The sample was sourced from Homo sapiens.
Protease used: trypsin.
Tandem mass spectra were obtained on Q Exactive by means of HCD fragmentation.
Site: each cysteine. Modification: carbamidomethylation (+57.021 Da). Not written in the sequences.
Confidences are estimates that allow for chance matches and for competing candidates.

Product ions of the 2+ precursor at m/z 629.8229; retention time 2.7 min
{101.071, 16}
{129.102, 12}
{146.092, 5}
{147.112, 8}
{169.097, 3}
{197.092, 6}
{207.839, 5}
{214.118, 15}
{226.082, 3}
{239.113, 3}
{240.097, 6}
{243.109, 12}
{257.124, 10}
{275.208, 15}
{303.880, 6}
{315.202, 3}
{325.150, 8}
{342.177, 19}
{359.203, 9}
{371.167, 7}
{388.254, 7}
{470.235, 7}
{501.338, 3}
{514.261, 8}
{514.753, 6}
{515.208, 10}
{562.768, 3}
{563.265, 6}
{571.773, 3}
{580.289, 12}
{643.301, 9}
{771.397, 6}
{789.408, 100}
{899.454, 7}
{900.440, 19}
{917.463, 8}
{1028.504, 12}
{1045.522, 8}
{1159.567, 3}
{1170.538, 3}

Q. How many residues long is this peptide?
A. 11 residues in total.

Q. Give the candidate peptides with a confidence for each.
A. VNQQPNTSDKK (very high, 99%)

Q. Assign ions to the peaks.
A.
- y1, 147.112
- y2, 275.208
- y7, 789.408
- y8, 917.463
- y9, 1045.522
- y10, 1159.567
- y10(2+), 580.289
- b2, 214.118
- b3, 342.177
- b4, 470.235
- y1-H2O, 129.102
- y7-H2O, 771.397
- y8-H2O, 899.454
- y8-NH3, 900.440
- y9-NH3, 1028.504
- y9-H2O(2+), 514.261
- y9-NH3(2+), 514.753
- y10-NH3(2+), 571.773
- b2-NH3, 197.092
- b3-NH3, 325.150
- internal NQ, 243.109
- internal QQ, 257.124
- internal NQQ, 371.167
- internal PNTSD, 515.208
- internal PNTSDK, 643.301
- immonium Q, 101.071

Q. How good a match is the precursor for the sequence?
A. m/z (calc) = 629.8229; error = -0.1 ppm.

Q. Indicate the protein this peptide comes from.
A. Ubiquitin carboxyl-terminal hydrolase 14 (USP14, P54578), residues 382 to 392.